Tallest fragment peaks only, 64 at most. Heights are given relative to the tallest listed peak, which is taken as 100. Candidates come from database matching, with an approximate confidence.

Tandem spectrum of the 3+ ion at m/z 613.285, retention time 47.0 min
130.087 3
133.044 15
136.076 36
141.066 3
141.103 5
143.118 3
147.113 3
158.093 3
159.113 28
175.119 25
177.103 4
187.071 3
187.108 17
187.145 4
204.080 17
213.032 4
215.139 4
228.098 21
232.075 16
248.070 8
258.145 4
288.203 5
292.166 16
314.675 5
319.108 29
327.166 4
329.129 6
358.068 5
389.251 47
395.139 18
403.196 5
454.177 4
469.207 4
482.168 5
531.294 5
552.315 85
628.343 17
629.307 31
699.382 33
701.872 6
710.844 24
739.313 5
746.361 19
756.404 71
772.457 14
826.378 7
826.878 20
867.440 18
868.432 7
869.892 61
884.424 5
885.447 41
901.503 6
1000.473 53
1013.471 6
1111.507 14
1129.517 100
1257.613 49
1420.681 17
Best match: VSC[Carbamidomethyl]AYKEDEGFYTIR
Estimated confidence: 99%
Calculated mass: 1836.8352 Da; Intensity explained: 85%; Bonds covered: 14 of 14; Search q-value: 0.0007; Species: Mus musculus; Precursor neutral mass: 1836.833 Da; Residues the ladder does not order: none
Fragment ions: y(1) +R 175.119, y(2) +I 288.203, y(3) +T 389.251, y(4) +Y 552.315, y(5) +F 699.382, y(6) +G 756.404, y(7) +E 885.447, y(8) +D 1000.473, y(9) +E 1129.517, y(10) +K 1257.613, y(10)++ 629.307, y(11) +Y 1420.681, y(11)++ 710.844, y(12)++ +A 746.361, y(13)++ +C[Carbamidomethyl] 826.378, y(14)++ +S 869.892, b(2) +VS 187.108, y(1)-NH3 158.093, y(7)-H2O 867.440, y(9)-H2O 1111.507, b(3)-H2O 329.129, a(2) 159.113, int. EG 187.071, int. TI-CO 187.145, int. C[Carbamidomethyl]A-CO 204.080, int. TI 215.139, int. C[Carbamidomethyl]A 232.075, int. SC[Carbamidomethyl] 248.070, int. KE 258.145, int. YK 292.166, int. SC[Carbamidomethyl]A 319.108, int. C[Carbamidomethyl]AY 395.139, int. GFYT 469.207, int. SC[Carbamidomethyl]AY 482.168, immonium C(cam) 133.044, immonium Y 136.076

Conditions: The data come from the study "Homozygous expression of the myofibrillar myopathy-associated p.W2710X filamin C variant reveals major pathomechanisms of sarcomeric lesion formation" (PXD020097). Species sampled: Mus musculus. Sample conditions: material: soleus muscle fiber sarcoplasm, laser-microdissected; extract: tryptic digest. Proteins were subjected to digestion with trypsin. The instrument in this experiment was Q Exactive.